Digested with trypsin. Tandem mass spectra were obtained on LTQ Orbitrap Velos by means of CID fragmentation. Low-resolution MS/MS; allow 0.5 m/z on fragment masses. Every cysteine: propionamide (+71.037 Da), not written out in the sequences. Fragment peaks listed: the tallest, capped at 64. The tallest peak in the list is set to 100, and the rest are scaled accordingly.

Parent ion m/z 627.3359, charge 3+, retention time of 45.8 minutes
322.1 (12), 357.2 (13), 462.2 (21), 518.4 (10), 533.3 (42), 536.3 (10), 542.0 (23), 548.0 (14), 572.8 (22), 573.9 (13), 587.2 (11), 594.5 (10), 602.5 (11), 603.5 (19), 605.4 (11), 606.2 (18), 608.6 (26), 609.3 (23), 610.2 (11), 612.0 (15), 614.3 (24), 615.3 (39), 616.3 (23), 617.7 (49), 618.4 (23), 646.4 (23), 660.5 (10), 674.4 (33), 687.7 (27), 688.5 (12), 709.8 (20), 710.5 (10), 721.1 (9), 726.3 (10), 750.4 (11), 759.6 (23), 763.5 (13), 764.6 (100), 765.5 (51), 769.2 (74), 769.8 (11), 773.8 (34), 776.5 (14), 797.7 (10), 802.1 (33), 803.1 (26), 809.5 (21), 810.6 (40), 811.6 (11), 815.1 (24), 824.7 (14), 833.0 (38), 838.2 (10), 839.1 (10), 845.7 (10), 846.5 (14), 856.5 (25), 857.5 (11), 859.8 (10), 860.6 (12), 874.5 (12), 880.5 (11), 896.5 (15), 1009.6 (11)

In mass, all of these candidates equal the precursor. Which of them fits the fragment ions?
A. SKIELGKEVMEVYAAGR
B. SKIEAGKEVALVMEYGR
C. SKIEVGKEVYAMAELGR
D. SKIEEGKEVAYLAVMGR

D
How many b and y ions does each candidate match? 5 for A, 5 for B, 7 for C and 16 for D.

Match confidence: firm, 99%
What each peak is: {"b11++": 617.7, "y5": 533.3, "y15++": 833.0, "b12++": 674.4, "y6": 646.4, "b14++": 759.6, "y4": 462.2, "y7": 809.5, "b13++": 709.8, "y14++": 776.5, "b5": 587.2, "y8": 880.5, "b10++": 536.3}